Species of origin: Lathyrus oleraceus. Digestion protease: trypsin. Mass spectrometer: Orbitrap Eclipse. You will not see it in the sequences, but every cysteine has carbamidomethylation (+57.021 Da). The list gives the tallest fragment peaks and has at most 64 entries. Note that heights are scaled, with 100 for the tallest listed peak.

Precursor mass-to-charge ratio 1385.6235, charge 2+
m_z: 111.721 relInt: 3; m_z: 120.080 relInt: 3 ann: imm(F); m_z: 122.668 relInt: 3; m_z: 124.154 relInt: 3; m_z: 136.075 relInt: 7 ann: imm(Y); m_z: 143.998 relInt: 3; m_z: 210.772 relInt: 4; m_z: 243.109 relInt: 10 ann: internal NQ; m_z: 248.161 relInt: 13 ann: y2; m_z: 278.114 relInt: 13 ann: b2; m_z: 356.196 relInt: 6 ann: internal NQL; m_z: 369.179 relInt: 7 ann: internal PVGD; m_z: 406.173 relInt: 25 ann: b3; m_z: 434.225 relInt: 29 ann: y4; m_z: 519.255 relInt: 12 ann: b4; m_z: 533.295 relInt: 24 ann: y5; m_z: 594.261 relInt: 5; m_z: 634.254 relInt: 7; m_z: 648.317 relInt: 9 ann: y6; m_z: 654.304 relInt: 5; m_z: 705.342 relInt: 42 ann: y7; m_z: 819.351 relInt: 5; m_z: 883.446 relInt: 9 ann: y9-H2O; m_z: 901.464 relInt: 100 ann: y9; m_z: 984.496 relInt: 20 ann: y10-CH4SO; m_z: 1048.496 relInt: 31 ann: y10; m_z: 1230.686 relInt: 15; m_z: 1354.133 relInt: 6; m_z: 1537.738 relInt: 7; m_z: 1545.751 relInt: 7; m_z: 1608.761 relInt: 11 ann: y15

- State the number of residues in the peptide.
  Peptide length = 24 residues.

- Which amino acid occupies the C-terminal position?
  It is lysine (K).

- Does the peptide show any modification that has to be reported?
  Yes, namely oxidation on M7 and oxidation on M15.

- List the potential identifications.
  YNQLFDM(ox)AYADNFIM(ox)PVGDVGETK - 99%

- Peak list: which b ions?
  b2, b3 and b4.

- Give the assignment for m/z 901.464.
  The annotation at m/z 901.464 is y9, which stands for the last 9 residues (PVGDVGETK), charge 1+.

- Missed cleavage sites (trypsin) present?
  Missed sites: 0.

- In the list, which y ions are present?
  y2, y4, y5, y6, y7, y9, y10 and y15.